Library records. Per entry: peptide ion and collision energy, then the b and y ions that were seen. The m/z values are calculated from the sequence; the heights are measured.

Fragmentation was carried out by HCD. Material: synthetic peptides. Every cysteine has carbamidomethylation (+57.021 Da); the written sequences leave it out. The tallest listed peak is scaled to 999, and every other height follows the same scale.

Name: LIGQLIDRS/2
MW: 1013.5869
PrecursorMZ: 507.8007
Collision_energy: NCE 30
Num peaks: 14
106.050 30 y1
227.175 250 b2
262.151 60 y2
284.197 40 b3
366.206 10 y6²⁺
377.178 90 y3
412.255 60 b4
451.259 30 y8²⁺
490.262 220 y4
525.340 20 b5
603.346 260 y5
731.405 70 y6
788.426 999 y7
901.510 140 y8

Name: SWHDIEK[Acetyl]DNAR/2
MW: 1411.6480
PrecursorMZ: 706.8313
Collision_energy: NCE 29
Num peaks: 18
175.119 30 y1
246.156 10 y2
274.119 30 b2
360.199 90 y3
411.178 140 b3
475.226 40 y4
526.204 130 b4
570.276 999 y9²⁺
639.289 50 b5
645.331 80 y5
663.315 50 y10²⁺
768.331 30 b6
774.374 180 y6
887.458 200 y7
938.437 10 b7
1002.485 460 y8
1053.464 20 b8
1139.544 150 y9

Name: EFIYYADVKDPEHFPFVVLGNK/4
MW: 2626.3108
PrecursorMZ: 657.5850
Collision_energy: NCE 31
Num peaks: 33
147.113 110 y1
261.156 70 y2
277.118 210 b2
318.177 190 y3
390.202 40 b3
431.261 220 y4
437.263 280 y8²⁺
510.797 70 y9²⁺
530.330 150 y5
542.959 20 y14³⁺
565.282 20 b9²⁺
575.982 40 y15³⁺
579.327 100 y10²⁺
614.325 20 y16³⁺
629.398 120 y6
638.004 80 y17³⁺
692.375 470 y12²⁺
746.713 250 y19³⁺
749.888 80 y13²⁺
776.466 80 y7
784.407 60 y20³⁺
813.936 100 y14²⁺
833.430 20 y21³⁺
863.470 110 y15²⁺
873.519 999 y8
920.983 120 y16²⁺
956.502 240 y17²⁺
1020.588 160 y9
1038.033 120 y18²⁺
1119.565 30 y19²⁺
1157.647 30 y10
1383.742 70 y12
1498.769 20 y13

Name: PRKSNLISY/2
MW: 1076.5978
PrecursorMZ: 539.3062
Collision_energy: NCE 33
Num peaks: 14
182.081 609 y1
254.161 80 b2
269.113 999 y2
292.169 40 b5²⁺
348.711 769 b6²⁺
382.197 30 y3
382.256 90 b3
405.253 679 b7²⁺
448.769 260 b8²⁺
469.288 30 b4
583.331 260 b5
696.415 839 b6
809.499 739 b7
896.531 70 b8

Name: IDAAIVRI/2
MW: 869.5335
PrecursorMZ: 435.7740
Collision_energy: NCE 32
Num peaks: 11
132.102 30 y1
229.118 460 b2
288.203 40 y2
300.155 160 b3
371.193 80 b4
387.271 260 y3
500.355 360 y4
571.393 360 y5
642.430 999 y6
739.446 40 b7
757.457 999 y7

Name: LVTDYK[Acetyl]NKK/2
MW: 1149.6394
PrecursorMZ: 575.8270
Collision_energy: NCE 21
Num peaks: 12
147.113 150 y1
213.160 430 b2
314.207 50 b3
429.234 80 b4
469.751 999 y7²⁺
519.285 260 y8²⁺
559.356 60 y4
722.420 180 y5
762.403 20 b6
837.446 140 y6
938.494 909 y7
1004.541 20 b8

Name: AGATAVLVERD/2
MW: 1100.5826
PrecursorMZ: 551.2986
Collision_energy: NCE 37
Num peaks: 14
129.066 270 b2
200.103 250 b3
290.146 190 y2
301.151 210 b4
372.188 160 b5
419.188 210 y3
471.256 40 b6
518.257 519 y4
631.341 999 y5
730.409 769 y6
801.446 500 y7
902.494 210 y8
973.531 30 y9
1030.553 40 y10

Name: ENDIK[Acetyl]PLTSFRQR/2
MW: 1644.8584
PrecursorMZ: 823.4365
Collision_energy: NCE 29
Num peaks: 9
175.119 90 y1
359.120 290 b3
472.204 70 b4
502.785 250 y8²⁺
587.838 100 y9²⁺
644.380 999 y10²⁺
701.894 120 y11²⁺
758.915 350 y12²⁺
1004.564 320 y8

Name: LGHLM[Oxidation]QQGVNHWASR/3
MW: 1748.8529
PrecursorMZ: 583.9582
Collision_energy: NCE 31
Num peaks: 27
171.113 38 b2
175.119 141 y1
262.151 102 y2
308.172 743 b3
328.667 269 y5²⁺
333.188 410 y3
385.688 192 y6²⁺
421.256 166 b4
435.222 51 y7²⁺
463.733 115 y8²⁺
519.267 999 y4
568.291 102 b5
591.792 115 y10²⁺
616.304 141 b11²⁺
656.326 397 y5
665.309 359 y11²⁺
709.343 38 b12²⁺
721.852 282 y12²⁺
770.369 653 y6
824.408 51 b7
869.438 102 y7
881.430 154 b8
926.459 282 y8
980.498 51 b9
1054.518 128 y9
1094.541 128 b10
1182.576 38 y10

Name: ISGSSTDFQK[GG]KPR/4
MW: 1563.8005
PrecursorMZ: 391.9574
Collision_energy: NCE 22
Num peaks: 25
201.123 190 b2
272.172 150 y2
306.515 70 y6³⁺
321.706 40 y4²⁺
344.858 40 y7³⁺
345.177 40 b4
378.540 80 y8³⁺
385.735 70 y5²⁺
400.267 70 y3
407.551 70 y9³⁺
431.886 20 b11³⁺
432.209 40 b5
436.562 140 y10³⁺
455.569 130 y11³⁺
459.269 599 y6²⁺
484.579 609 y12³⁺
516.783 999 y7²⁺
567.307 559 y8²⁺
610.823 899 y9²⁺
642.405 70 y4
648.284 30 b7
654.339 879 y10²⁺
682.849 430 y11²⁺
770.463 30 y5
917.532 10 y6

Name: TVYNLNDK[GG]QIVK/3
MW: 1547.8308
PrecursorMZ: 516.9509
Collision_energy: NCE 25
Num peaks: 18
147.113 90 y1
201.123 220 b2
246.181 60 y2
359.265 30 y3
364.187 10 b3
365.235 10 y5²⁺
478.230 20 b4
479.769 20 y7²⁺
487.324 50 y4
536.311 70 y8²⁺
591.314 10 b5
593.333 100 y9²⁺
674.865 999 y10²⁺
724.399 70 y11²⁺
729.462 50 y5
844.489 70 y6
958.532 140 y7
1071.616 100 y8

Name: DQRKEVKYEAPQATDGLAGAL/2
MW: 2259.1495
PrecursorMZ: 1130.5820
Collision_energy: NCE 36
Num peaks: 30
132.102 140 y1
203.139 220 y2
244.093 180 b2
260.160 110 y3
331.198 170 y4
400.194 390 b3
528.289 260 b4
624.323 280 b10²⁺
657.331 879 b5
672.849 130 b11²⁺
717.378 120 y8
736.878 360 b12²⁺
756.400 689 b6
772.397 330 b13²⁺
788.415 90 y9
822.921 440 b14²⁺
880.434 609 b15²⁺
884.495 799 b7
908.945 689 b16²⁺
965.487 619 b17²⁺
1001.005 400 b18²⁺
1013.526 529 y11
1029.516 430 b19²⁺
1047.558 250 b8
1065.035 240 b20²⁺
1073.069 210 y20²⁺
1084.563 90 y12
1176.601 839 b9
1247.638 999 b10
1472.749 60 b12

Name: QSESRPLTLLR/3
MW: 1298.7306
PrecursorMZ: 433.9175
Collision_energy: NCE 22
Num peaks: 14
175.119 60 y1
201.147 40 y3²⁺
216.098 40 b2
251.671 70 y4²⁺
288.203 170 y2
356.739 180 y6²⁺
401.287 330 y3
434.790 260 y7²⁺
478.306 999 y8²⁺
502.335 559 y4
542.827 699 y9²⁺
586.343 480 y10²⁺
615.419 70 y5
712.472 140 y6